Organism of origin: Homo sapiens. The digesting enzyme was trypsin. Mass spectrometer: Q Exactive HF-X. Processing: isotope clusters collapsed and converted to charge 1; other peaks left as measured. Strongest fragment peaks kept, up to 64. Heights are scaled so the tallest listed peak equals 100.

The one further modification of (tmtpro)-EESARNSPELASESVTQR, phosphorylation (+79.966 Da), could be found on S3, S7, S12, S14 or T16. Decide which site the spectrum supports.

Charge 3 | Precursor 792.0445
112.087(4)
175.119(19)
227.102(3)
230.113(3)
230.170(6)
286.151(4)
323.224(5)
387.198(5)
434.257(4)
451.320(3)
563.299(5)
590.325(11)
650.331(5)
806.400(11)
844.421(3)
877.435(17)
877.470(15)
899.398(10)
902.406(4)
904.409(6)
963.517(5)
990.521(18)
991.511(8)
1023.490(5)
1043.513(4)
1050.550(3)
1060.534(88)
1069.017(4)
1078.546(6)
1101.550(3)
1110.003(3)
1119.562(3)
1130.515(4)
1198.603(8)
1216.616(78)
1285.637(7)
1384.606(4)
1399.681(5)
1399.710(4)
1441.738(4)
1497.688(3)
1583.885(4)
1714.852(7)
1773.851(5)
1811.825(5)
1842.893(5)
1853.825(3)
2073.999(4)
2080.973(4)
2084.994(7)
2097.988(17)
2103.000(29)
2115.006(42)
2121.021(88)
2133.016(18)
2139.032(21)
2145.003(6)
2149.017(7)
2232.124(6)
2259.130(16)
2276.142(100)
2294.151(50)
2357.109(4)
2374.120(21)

The modified residue is S7: (tmtpro)-EESARNS(ph)PELASESVTQR. Take b3 at 650.331, b5 at 877.470 and b6 at 991.511: this evidence fits S7 and not S3. The evidence from y8 at 877.435, y9 at 990.521 and y11 at 1216.616 fits S7 and not S12. When tested against y8 at 877.435, y9 at 990.521 and y11 at 1216.616, the placement at S7 holds and the placement at S14 does not.

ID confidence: very strong, 99%
Fragment matches:
mz,ion
175.119,y1
590.325,y5
806.400,y7
877.435,y8
990.521,y9
1119.562,y10
1216.616,y11
1811.825,y16
434.257,b1
563.299,b2
650.331,b3
877.470,b5
991.511,b6
1384.606,b9
1497.688,b10
286.151,y2-NH3
387.198,y3-NH3
1101.550,y10-H2O
1198.603,y11-H2O
1285.637,y12-H3PO4
1399.681,y13-H3PO4
1842.893,y17-H3PO4
1060.534,b7-H3PO4
1399.710,b10-H3PO4
1773.851,b14-H3PO4
1853.825,b14-H2O
963.517,a6
2374.120,precursor
112.087,imm R-NH3